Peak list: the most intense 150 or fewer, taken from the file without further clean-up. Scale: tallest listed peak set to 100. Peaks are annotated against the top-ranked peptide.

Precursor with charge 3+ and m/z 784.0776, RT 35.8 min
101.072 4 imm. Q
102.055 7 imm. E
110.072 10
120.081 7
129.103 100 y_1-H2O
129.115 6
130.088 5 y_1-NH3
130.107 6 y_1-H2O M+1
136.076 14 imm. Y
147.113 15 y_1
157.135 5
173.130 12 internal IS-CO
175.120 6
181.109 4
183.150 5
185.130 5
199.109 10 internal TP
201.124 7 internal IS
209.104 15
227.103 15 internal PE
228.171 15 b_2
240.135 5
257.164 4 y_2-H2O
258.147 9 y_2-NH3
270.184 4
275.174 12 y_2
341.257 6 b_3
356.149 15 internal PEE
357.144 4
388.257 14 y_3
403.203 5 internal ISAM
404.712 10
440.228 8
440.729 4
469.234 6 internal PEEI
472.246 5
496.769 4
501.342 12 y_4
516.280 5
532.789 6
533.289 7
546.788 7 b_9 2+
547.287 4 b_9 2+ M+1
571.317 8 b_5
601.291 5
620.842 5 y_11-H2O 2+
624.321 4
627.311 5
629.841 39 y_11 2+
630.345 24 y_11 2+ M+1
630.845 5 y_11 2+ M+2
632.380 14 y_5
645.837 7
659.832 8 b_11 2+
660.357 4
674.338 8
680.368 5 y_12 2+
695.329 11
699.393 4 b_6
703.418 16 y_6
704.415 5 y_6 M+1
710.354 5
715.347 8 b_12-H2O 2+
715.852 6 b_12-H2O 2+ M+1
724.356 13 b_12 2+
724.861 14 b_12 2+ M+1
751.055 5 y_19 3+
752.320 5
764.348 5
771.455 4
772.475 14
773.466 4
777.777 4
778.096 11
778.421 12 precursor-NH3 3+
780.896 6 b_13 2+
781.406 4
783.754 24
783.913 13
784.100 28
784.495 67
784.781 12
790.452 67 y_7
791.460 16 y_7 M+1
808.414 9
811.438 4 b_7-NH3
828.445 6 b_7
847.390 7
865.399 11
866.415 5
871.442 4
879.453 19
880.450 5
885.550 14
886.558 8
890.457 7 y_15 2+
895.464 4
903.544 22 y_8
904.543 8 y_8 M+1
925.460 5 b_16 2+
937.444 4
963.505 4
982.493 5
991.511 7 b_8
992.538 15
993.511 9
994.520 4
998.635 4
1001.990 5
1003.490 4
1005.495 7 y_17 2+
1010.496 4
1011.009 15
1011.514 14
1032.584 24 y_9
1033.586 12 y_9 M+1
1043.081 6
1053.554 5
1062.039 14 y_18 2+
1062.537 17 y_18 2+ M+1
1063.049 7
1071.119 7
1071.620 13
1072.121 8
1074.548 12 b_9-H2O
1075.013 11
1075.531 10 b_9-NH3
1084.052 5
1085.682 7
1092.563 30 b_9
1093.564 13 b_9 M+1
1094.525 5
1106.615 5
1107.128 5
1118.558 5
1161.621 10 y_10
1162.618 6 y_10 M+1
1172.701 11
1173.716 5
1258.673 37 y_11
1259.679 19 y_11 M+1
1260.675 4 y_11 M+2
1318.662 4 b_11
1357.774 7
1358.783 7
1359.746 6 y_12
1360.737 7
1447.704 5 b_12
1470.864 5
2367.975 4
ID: VKIDDKEYTPEEISAMILQK (0.90)
Modifications: none
Monoisotopic mass: 2349.2138 Da
Precursor mass error: -1.2 ppm
Share of listed intensity explained: 56%
Backbone bonds with an ion: 18 of 19
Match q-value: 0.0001
Residues whose order the peaks leave open: none

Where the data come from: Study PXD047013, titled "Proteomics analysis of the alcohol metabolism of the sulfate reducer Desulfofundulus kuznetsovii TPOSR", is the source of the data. Material from Desulfofundulus sp. TPOSR was analysed. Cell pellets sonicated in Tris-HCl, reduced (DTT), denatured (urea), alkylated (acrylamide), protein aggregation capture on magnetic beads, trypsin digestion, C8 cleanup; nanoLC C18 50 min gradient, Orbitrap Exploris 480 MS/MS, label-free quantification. The sample: strain: TPOSR (DSM 110707); genome: GCF_011393055.1; material: cells; treatment: lactate (20 mM) as electron donor; time: mid-exponential phase. Cleavage enzyme: trypsin. Spectra were recorded on Orbitrap Exploris 480 using HCD fragmentation.